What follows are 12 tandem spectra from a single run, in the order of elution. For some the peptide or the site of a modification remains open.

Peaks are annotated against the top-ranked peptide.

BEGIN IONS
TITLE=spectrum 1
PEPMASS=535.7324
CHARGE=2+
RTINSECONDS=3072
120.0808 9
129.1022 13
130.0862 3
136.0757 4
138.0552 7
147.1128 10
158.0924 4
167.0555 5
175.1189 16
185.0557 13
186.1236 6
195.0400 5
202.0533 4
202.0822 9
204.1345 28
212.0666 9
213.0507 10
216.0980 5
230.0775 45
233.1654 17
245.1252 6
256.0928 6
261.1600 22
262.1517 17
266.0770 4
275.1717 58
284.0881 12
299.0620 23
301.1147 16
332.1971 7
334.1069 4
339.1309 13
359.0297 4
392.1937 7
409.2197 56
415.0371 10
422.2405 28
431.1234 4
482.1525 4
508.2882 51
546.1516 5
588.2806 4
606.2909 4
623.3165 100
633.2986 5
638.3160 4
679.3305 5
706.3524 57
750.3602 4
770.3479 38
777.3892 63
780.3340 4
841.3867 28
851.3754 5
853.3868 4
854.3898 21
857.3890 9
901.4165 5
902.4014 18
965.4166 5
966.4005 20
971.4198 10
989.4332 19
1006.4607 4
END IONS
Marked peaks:
y1 +R: 175.12
y2 +S: 262.15
y3 +F: 409.22
y4 +V: 508.29
y5 +D: 623.32
y6 +M[+15.9949]: 770.35
y7 +A: 841.39
b2 +DN: 230.08
b3 +A: 301.11
y1-NH3: 158.09
y2-NH3: 245.13
y3-NH3: 392.19
y5-NH3: 606.29
y6-CH4SO: 706.35
y7-CH4SO: 777.39
b2-H2O: 212.07
b2-NH3: 213.05
b3-NH3: 284.09
b4-NH3: 431.12
b5-NH3: 546.15
a2: 202.08
internal AM[+15.9949]D: 334.11
F immonium: 120.08
Assignment: DNAM[+15.9949]DVFSR (75%)

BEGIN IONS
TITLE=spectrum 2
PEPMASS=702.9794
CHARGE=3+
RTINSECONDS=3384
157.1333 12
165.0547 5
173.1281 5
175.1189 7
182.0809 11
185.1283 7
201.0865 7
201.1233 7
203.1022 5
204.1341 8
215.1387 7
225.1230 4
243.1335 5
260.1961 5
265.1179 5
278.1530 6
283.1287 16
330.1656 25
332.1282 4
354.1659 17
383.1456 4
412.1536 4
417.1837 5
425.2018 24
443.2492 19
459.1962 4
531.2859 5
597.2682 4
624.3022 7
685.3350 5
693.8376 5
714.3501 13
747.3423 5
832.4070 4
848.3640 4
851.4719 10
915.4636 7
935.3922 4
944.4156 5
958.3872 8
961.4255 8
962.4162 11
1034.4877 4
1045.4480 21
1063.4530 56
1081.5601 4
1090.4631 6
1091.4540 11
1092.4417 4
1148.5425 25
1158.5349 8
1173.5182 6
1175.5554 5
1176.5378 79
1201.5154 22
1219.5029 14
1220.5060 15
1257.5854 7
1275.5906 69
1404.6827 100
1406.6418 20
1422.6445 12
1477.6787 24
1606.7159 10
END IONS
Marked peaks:
y1 +Y: 182.08
y2 +T: 283.13
b5: 597.27
b7 +NH: 848.36
b8 +S: 935.39
b9 +Q: 1063.45
b10 +I: 1176.54
b11 +V: 1275.59
b12 +M: 1406.64
b13 +A: 1477.68
b14 +E: 1606.72
y2-H2O: 265.12
y3-H2O: 412.15
b8-H2O++: 459.20
b9-H2O: 1045.45
b10-H2O: 1158.53
b11-H2O: 1257.59
a2: 203.10
a10: 1148.54
internal AE: 201.09
internal MAE: 332.13
Assignment: TEHTQNHSQIVMAEAM[+15.9949]TY (80%) / TEHTQNHSQIVM[+15.9949]AEAMTY (15%)
Positional isomers that this scan does not fully resolve.

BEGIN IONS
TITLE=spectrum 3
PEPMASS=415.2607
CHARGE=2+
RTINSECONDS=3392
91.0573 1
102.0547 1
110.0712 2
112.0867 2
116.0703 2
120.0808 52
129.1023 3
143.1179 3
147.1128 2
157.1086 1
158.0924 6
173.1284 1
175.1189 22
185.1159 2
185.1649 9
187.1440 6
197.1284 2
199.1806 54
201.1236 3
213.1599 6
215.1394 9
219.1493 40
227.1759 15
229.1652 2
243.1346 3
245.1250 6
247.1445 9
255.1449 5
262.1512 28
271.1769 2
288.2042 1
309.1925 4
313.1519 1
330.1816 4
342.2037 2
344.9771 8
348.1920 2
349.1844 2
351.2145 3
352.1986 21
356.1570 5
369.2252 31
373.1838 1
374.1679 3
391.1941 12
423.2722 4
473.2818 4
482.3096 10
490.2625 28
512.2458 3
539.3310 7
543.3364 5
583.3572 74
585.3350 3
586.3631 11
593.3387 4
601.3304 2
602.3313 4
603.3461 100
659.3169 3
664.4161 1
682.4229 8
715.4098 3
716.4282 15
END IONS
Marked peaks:
y1 +R: 175.12
y2 +S: 262.15
y3 +E: 391.19
y4 +V: 490.26
y5 +L: 603.35
y6 +I: 716.43
b2 +LI: 227.18
y1-H2O: 157.11
y1-NH3: 158.09
y2-NH3: 245.13
y3-H2O: 373.18
y3-NH3: 374.17
y5-H2O: 585.34
a2: 199.18
internal LV-CO: 185.16
internal LV: 213.16
internal LVE: 342.20
E immonium: 102.05
R-NH3 immonium: 112.09
Assignment: LILVESR (90%)

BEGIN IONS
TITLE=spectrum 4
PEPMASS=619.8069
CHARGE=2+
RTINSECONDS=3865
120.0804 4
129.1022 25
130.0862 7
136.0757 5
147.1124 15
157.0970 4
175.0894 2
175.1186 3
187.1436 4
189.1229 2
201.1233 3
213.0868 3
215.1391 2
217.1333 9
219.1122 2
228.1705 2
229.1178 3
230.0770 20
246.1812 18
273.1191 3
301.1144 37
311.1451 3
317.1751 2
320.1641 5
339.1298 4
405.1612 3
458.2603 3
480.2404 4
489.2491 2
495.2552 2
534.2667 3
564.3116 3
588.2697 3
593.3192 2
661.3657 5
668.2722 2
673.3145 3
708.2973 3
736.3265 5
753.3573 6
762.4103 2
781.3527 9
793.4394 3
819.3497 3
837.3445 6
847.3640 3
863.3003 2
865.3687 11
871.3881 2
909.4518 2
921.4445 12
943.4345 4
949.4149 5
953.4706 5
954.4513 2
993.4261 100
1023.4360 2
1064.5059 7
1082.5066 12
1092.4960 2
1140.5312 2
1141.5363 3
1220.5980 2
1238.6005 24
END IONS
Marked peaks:
y1 +K: 147.11
y2 +V: 246.18
y4 +PD[+21.9819]: 480.24
y5 +L: 593.32
y7 +TV: 793.44
y8 +C[+57.0215]: 953.47
y9 +E: 1082.51
b2 +GV: 157.10
b9: 993.43
b10 +V: 1092.50
y1-NH3: 130.09
y2-H2O: 228.17
y9-H2O: 1064.51
a2: 129.10
precursor: 1238.60
internal TV: 201.12
internal VE: 229.12
Assignment: GVEC[+57.0215]TVLPDVK with a sodium ion in place of a proton (+21.982 Da) (unlocalised) (90%)

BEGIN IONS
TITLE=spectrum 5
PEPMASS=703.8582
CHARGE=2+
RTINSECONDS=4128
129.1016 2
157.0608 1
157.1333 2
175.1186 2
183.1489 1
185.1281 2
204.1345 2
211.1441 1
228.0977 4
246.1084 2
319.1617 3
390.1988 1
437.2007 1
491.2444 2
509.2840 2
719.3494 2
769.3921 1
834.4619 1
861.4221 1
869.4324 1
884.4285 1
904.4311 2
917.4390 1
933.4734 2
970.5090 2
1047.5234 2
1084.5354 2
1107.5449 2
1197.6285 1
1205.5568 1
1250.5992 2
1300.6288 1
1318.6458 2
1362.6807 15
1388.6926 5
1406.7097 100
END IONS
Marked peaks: -
Assignment: no peptide assigned

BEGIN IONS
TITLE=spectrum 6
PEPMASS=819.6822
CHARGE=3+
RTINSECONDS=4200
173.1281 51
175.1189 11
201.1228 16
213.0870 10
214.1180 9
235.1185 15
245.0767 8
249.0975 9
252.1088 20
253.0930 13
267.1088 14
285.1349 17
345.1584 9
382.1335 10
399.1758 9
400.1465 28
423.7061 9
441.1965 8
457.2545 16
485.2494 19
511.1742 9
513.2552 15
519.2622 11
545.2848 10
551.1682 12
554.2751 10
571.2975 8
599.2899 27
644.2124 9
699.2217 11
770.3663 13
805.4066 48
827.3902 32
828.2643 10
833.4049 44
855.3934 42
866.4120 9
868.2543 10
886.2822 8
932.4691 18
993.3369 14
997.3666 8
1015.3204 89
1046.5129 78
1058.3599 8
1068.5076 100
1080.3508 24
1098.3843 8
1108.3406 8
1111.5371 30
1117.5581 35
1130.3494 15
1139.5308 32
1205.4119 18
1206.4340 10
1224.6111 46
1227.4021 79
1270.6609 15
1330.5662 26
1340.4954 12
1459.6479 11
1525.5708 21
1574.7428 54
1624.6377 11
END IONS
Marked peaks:
y3 +HDE: 400.15
y4 +E[+21.9819]: 551.17
y8: 1015.32
y9 +D: 1130.35
y10 +P: 1227.40
y11 +L: 1340.50
y13 +NA: 1525.57
y14 +V: 1624.64
b2 +SL: 201.12
b4 +FH: 485.25
b5 +N: 599.29
b7 +PH: 833.40
b8 +V: 932.47
b9 +N: 1046.51
b10 +A: 1117.56
y2-H2O: 245.08
y3-H2O: 382.13
a2: 173.13
a4: 457.25
a5: 571.30
a7: 805.41
internal PD: 213.09
internal VN: 214.12
internal PH: 235.12
internal HN: 252.11
internal HD: 253.09
internal FH: 285.13
internal FHN: 399.18
internal PHVNA: 519.26
Assignment: SLFHNPHVNALPDGYEDEHDE, carrying a sodium ion in place of a proton (+21.982 Da) at an undetermined site (90%)

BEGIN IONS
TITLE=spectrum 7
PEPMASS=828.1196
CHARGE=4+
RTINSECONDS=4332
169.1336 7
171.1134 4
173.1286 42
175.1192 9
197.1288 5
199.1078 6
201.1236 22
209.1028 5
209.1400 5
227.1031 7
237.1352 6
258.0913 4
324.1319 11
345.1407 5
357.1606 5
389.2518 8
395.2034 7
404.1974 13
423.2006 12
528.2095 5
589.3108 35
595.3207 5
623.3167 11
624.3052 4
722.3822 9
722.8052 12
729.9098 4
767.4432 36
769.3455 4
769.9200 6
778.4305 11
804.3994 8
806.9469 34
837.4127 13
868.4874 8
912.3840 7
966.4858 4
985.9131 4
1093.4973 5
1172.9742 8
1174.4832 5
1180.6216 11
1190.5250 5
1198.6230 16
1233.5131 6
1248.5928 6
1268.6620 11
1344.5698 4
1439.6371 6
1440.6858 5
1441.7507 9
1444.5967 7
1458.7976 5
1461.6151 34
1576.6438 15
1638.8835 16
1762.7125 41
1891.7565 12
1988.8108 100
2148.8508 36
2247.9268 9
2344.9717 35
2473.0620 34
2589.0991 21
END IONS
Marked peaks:
y1 +R: 175.12
y5: 589.31
y7 +NT: 804.40
y13: 1439.64
y14 +D[+21.9819]: 1576.64
y15 +W: 1762.71
y16 +E: 1891.76
y17 +P: 1988.81
y18 +C[+57.0215]: 2148.85
y19 +V: 2247.93
y20 +P: 2344.97
y20++: 1172.97
y21 +K: 2473.06
b2 +SL: 201.12
b6: 623.32
b7 +V: 722.38
b8 +D: 837.41
y17-H2O++: 985.91
a2: 173.13
a6: 595.32
internal PV-CO: 169.13
internal TP-CO: 171.11
internal PV: 197.13
internal TP: 199.11
internal AH: 209.10
internal HV-CO: 209.14
internal PE: 227.10
internal HV: 237.14
internal C[+57.0215]P: 258.09
internal DAH: 324.13
internal ENT: 345.14
internal PVC[+57.0215]: 357.16
internal VDAH: 423.20
Assignment: SLVDAHVDKPVC[+57.0215]PEWDTSGTC[+57.0215]ENTPGPYR, carrying a sodium ion in place of a proton (+21.982 Da) at an undetermined site (90%)

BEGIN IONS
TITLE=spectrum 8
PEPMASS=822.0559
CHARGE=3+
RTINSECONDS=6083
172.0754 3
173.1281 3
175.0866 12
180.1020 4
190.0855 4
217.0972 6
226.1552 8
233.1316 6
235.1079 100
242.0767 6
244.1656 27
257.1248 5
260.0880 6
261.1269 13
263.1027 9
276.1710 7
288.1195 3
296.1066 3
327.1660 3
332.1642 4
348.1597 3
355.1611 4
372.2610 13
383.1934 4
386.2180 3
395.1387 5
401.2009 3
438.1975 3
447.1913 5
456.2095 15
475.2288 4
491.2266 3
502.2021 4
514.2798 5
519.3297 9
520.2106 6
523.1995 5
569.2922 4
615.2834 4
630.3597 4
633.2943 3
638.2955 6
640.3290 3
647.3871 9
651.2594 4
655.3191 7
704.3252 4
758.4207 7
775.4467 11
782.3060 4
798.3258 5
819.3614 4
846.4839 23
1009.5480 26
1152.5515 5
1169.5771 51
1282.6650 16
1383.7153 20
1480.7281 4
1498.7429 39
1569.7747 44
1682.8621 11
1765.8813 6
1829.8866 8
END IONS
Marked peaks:
y2 +PK: 244.17
y3 +K: 372.26
y4 +F: 519.33
y5 +Q: 647.39
y6 +Q: 775.45
y7 +A: 846.48
y8 +Y: 1009.55
y9 +C[+57.0215]: 1169.58
y10 +L: 1282.67
y11 +T: 1383.72
y12 +D: 1498.74
y13 +A: 1569.77
y14 +L: 1682.86
y15 +M[+15.9949]: 1829.89
b2 +DF: 263.10
b7: 782.31
y2-H2O: 226.16
y5-NH3: 630.36
y6-NH3: 758.42
y9-NH3: 1152.55
y12-H2O: 1480.73
a2: 235.11
internal LM[+15.9949]-CO: 233.13
internal N[+0.9840]GS-H2O: 242.08
internal QQ: 257.12
internal N[+0.9840]GS: 260.09
internal LM[+15.9949]: 261.13
internal FK: 276.17
internal ADT: 288.12
internal M[+15.9949]LA: 332.16
internal SLM[+15.9949]: 348.16
internal C[+57.0215]YA: 395.14
internal LADT: 401.20
internal M[+15.9949]LAD: 447.19
internal AQQF: 475.23
internal YAQQ: 491.23
internal C[+57.0215]YAQ: 523.20
Assignment: DFN[+0.9840]GSLM[+15.9949]LADTLC[+57.0215]YAQQFKPK (95%)

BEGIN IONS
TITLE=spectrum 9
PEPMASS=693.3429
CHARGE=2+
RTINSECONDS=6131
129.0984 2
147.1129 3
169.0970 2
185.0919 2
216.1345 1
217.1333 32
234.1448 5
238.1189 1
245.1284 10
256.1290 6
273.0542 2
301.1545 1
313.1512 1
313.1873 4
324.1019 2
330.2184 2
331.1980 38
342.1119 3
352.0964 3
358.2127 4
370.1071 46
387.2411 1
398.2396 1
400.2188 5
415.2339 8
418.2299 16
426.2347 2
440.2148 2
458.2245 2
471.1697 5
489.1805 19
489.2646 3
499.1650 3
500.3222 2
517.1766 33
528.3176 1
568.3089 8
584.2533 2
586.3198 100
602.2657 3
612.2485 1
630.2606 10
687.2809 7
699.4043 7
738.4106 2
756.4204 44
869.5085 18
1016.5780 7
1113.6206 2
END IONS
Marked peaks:
y1 +K: 147.11
y2 +S: 234.14
y3 +P: 331.20
y4 +S: 418.23
y5 +A: 489.26
y6 +P: 586.32
y7 +I: 699.40
y8 +G: 756.42
y9 +L: 869.51
y10 +F: 1016.58
y11 +P: 1113.62
b2 +C[+39.9949]E: 273.05
b3 +P: 370.11
b4 +F: 517.18
b5 +L: 630.26
b6 +G: 687.28
y2-H2O: 216.13
y3-H2O: 313.19
y4-H2O: 400.22
y6-H2O: 568.31
y8-H2O: 738.41
b3-H2O: 352.10
b4-H2O: 499.17
b5-H2O: 612.25
a3: 342.11
a4: 489.18
a5: 602.27
internal PA: 169.10
internal SP: 185.09
internal PF-CO: 217.13
internal PAS-H2O: 238.12
internal PF: 245.13
internal PAS: 256.13
internal PFL: 358.21
internal PFLG: 415.23
internal PASPS: 440.21
internal PFLGI: 528.32
Assignment: C[+39.9949]EPFLGIPASPSK (75%)

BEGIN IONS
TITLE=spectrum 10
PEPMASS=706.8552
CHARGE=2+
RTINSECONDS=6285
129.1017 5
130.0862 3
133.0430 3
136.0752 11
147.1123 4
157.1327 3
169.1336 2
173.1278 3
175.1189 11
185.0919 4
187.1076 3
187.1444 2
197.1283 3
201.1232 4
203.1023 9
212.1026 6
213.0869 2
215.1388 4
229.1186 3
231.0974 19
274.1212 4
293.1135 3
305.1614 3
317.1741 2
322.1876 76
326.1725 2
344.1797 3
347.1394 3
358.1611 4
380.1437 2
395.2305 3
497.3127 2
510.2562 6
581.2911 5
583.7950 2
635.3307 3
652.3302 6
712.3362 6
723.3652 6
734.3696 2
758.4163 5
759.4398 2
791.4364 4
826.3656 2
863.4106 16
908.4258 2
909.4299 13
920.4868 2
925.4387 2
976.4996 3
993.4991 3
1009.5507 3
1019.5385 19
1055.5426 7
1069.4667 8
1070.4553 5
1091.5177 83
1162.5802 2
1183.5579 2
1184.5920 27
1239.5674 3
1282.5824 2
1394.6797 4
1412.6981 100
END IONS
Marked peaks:
y1 +R: 175.12
y2 +F: 322.19
y9: 1055.54
y10 +E: 1184.59
b2 +ID: 229.12
b3 +E: 358.16
b9: 976.50
b10 +D: 1091.52
y2-NH3: 305.16
y7-NH3: 826.37
y8-NH3: 925.44
y10-H2O++: 583.80
y11-NH3: 1282.58
a2: 201.12
precursor: 1412.70
Assignment: IDEIVDVLGDFR with a sodium ion in place of a proton (+21.982 Da); the site is not settled (30%)

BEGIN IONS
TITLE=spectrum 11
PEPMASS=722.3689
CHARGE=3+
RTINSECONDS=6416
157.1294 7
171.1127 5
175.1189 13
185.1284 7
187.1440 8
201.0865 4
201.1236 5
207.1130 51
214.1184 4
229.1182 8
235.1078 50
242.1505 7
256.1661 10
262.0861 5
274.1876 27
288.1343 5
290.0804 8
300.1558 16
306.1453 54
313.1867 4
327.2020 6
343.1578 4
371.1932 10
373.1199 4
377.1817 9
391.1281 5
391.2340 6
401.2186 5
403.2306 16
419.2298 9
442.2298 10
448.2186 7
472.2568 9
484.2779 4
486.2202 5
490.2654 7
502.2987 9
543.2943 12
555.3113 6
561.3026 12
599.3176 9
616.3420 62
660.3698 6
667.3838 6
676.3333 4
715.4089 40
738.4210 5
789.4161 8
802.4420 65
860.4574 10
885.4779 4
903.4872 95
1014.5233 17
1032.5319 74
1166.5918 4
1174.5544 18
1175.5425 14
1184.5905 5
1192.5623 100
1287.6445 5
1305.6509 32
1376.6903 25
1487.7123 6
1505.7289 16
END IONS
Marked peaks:
y9: 1174.55
y10 +I: 1287.64
b5: 616.34
y15-H2O++: 885.48
b5-NH3: 599.32
b12-H2O++: 676.33
Assignment: C[+57.0215]ITIKSTAISMYFELQEK as its M+3 isotope (30%) / VGASRQINRDSVWSC[+57.0215]LTGR as its M+3 isotope (5%)
The evidence is split between these peptides.

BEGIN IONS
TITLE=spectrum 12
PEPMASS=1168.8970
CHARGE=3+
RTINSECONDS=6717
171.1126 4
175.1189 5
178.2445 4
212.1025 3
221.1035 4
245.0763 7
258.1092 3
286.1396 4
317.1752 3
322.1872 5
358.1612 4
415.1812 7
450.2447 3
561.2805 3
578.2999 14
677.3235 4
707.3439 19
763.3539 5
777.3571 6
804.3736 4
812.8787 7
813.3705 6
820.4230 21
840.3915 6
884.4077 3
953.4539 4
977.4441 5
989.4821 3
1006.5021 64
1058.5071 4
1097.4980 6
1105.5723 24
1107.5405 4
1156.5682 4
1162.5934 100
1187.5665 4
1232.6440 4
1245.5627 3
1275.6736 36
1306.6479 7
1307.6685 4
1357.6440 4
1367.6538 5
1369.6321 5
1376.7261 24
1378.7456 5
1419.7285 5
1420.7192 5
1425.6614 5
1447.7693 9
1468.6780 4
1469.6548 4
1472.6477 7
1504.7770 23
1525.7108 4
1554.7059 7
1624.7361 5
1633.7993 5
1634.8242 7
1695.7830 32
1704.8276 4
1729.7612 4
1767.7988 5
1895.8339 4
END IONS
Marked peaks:
y1 +R: 175.12
y2 +F: 322.19
y3 +Q: 450.24
y4 +Q: 578.30
y5 +E: 707.34
y6 +I: 820.42
y7 +W: 1006.50
y8 +V: 1105.57
y9 +G: 1162.59
y10 +L: 1275.67
y11 +T: 1376.73
y12 +A: 1447.77
y13 +G: 1504.78
b2 +GI: 171.11
b3 +D: 286.14
b4 +E: 415.18
b11: 1357.64
b12 +D: 1472.65
b15 +GEA: 1729.76
y4-NH3: 561.28
y7-NH3: 989.48
y22-H2O++: 1187.57
internal DE: 245.08
internal EQ: 258.11
internal IDE: 358.16
Assignment: GIDEIYVEH[+57.0215]MLDGEAAAEGATLGVWIEQQFR (60%) / GIDEIYVE[+57.0215]HMLDGEAAAEGATLGVWIEQQFR (10%)
Positional isomers that this scan does not fully resolve.

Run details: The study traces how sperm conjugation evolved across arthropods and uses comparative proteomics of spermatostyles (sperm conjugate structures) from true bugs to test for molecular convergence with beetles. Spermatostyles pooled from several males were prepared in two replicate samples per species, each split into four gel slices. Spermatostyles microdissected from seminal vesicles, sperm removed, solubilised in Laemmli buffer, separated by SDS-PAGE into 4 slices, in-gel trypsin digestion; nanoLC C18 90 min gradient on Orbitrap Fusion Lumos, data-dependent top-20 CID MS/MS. The digesting enzyme was trypsin. Data acquired on Orbitrap Fusion Lumos.